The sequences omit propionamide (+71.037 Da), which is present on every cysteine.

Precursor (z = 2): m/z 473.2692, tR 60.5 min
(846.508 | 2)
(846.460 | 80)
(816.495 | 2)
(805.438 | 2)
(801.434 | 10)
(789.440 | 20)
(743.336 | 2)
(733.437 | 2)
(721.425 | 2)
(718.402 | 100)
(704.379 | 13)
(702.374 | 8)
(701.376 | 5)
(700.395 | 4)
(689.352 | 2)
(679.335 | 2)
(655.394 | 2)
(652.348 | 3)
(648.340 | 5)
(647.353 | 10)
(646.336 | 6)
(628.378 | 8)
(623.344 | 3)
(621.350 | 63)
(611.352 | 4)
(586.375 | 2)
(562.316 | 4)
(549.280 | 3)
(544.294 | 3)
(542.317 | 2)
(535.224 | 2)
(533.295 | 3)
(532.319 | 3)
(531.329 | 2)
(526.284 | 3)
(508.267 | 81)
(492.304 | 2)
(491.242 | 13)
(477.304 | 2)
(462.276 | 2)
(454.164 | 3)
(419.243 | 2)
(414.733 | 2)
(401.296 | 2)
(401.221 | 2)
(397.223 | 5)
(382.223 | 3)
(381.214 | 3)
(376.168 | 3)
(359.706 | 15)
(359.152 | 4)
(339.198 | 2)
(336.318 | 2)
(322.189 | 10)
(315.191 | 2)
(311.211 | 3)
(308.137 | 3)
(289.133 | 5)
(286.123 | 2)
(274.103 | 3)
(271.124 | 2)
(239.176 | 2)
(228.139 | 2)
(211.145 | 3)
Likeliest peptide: VGAPIWFR
Estimated probability: 99%
Modified residues: none
Molecular formula: C47H68N12O9
Precursor error: +0.7 ppm
Explained intensity: 70%
Cleavages seen: 6 of 7
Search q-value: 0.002
Taxon: Homo sapiens
Measured neutral mass: 944.524 Da
Peptide ends: one end was not made by the enzyme
Matched peaks: internal-PI (211.145), y2 (322.189), y5++ (359.706), internal-PIW (397.223), y3-NH3 (491.242), y3 (508.267), internal-PIWF (544.294), y4 (621.350), y5-NH3 (701.376), y5 (718.402), y6 (789.440), y7 (846.460)

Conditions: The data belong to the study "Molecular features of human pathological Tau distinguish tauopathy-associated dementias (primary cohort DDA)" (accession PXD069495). The sample derives from Homo sapiens. The sample: material: cerebral cortex; clinical group: chronic traumatic encephalopathy; extract: sarkosyl-insoluble fraction. Peptides were produced with trypsin as the protease. The instrument used was timsTOF Pro.